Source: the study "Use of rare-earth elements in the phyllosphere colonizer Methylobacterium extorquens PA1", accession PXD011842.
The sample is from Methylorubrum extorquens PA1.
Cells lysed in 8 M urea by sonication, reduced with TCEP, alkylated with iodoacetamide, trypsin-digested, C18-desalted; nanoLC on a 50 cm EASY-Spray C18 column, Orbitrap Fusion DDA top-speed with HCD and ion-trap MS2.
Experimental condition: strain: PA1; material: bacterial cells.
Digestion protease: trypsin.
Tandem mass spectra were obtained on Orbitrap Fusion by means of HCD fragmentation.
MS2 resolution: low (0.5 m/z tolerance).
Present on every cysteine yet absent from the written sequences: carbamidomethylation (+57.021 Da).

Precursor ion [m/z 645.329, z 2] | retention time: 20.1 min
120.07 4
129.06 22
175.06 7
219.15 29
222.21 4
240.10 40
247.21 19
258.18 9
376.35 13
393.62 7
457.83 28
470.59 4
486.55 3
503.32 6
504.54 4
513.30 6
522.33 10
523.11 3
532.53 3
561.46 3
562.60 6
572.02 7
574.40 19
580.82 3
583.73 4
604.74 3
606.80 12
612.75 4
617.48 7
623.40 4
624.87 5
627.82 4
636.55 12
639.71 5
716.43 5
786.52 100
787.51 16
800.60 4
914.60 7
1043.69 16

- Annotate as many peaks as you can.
  219.15 a2, 247.21 b2, 376.35 b3, 457.83 y9++, 503.32 y5, 522.33 y10++, 572.02 y11++, 574.40 y6, 636.55 precursor-H2O++, 716.43 b6, 786.52 y8, 787.51 b7, 914.60 y9, 1043.69 y10

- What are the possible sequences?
  1. FVEKPDAAGAER [99%]